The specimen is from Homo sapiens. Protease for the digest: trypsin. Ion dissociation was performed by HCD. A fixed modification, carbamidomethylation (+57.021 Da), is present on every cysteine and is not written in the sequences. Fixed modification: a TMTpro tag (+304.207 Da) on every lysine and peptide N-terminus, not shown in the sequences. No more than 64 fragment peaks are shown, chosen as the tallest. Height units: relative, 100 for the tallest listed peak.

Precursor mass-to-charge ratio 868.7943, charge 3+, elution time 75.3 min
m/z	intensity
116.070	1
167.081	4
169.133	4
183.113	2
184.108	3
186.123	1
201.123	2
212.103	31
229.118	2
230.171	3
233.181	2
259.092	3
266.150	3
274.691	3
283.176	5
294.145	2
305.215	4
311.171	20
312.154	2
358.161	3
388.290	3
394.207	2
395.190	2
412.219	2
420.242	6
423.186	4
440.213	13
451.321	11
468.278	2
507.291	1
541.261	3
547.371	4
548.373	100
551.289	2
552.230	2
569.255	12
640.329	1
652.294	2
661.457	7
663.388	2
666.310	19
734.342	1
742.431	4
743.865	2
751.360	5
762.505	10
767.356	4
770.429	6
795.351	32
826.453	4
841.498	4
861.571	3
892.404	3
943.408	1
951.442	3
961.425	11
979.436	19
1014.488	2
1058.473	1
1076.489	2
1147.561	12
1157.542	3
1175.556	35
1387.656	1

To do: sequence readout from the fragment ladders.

Charge 3+ and m/z 868.7943 put the neutral mass of the precursor at 2603.361 Da.

y series read C-terminus first; origin at water plus a proton (19.018):
y1 451.321: +432.303 = K(+304.21)
y2 548.373: +97.052 = P
y3 661.457: +113.084 = L/I
y4 762.505: +101.048 = T
y5 861.571: +99.066 = V
Gap between the last y ion and the whole peptide (MH+): 1742.80 = a gap, not read here

b ladder from the N-terminus, baseline proton = 1.007:
b1 420.242: +419.235 = D with the terminal +304.21
b3 666.310: +246.068 = perhaps D + M (order unknown)
b4 795.351: +129.041 = E
b5 892.404: +97.053 = P
b6 979.436: +87.032 = S
b7 1076.489: +97.053 = P
b8 1175.556: +99.067 = V

Between the cleavages of b 1175.556 and y 861.571, by the precursor mass: 568.25 = a gap, not read here

Putting the steps together: D[246.068 Da]EPSPV[568.25 Da]VTLPK. This is not a full sequence. L = Leu or Ile.

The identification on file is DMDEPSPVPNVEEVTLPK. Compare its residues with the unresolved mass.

- MD: calculated 246.067, observed 246.068
- PNVEE: calculated 568.249, observed 568.25
Whole peptide: calculated 2603.365 Da, measured 2603.361.

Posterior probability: 0.99
Peaks accounted for:
int. VT-H2O	183.11
int. PN-CO	184.11
int. VT	201.12
int. PN	212.10
int. VE	229.12
int. EE	259.09
y2 2+	274.69
intact tag	305.22
int. VPN	311.17
int. VEE	358.16
b1	420.24
int. PNVE	440.21
y1	451.32
int. PVPNV	507.29
y2	548.37
int. PNVEE	569.26
y3	661.46
b3	666.31
y4	762.51
a4	767.36
b4	795.35
y5	861.57
b5	892.40
a6	951.44
b6-H2O	961.43
b6	979.44
b7-H2O	1058.47
b7	1076.49
a8	1147.56
b8-H2O	1157.54
b8	1175.56